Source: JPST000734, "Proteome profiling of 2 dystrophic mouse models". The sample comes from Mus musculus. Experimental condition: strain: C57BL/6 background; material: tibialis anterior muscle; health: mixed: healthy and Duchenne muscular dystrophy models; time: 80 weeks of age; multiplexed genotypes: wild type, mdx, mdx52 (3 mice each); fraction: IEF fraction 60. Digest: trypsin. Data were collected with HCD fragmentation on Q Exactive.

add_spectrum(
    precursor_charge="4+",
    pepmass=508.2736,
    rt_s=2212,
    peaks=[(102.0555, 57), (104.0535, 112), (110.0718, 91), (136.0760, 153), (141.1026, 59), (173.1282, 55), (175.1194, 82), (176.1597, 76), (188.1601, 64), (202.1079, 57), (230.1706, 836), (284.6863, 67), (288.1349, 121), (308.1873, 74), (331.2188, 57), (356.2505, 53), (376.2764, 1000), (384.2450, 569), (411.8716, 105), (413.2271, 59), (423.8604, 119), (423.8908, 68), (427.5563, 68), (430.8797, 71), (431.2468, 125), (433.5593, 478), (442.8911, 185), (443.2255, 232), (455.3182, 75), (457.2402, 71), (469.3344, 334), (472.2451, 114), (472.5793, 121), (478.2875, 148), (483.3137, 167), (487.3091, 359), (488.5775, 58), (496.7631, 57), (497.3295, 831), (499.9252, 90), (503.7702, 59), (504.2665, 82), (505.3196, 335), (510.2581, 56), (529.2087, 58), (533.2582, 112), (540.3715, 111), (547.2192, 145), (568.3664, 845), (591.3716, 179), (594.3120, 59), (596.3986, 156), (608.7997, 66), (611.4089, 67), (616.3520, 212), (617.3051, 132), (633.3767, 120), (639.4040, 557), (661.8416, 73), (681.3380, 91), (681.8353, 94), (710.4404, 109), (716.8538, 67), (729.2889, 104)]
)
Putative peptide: [TMT6plex]-PGLAAASPAPPEAQEK[TMT6plex] with a calcium ion in place of two protons (+37.947 Da); the site is not settled
Chance of being right: 90%
Protein match: Cytochrome c oxidase copper chaperone (Cox17, P56394)
Location: 2-17
Protein's organism: Mus musculus
Annotated peaks: 102.0555 = imm. E, 230.1706 = tag ion, 308.1873 = y3-H2O++, 356.2505 = a2, 376.2764 = y1, 384.2450 = b2, 469.3344 = a3, 487.3091 = y2-H2O, 497.3295 = b3, 503.7702 = precursor-H2O++++, 505.3196 = y2, 533.2582 = y7++, 540.3715 = a4, 568.3664 = b4, 611.4089 = a5, 616.3520 = y3-NH3, 617.3051 = y9++, 633.3767 = y3, 639.4040 = b5, 710.4404 = b6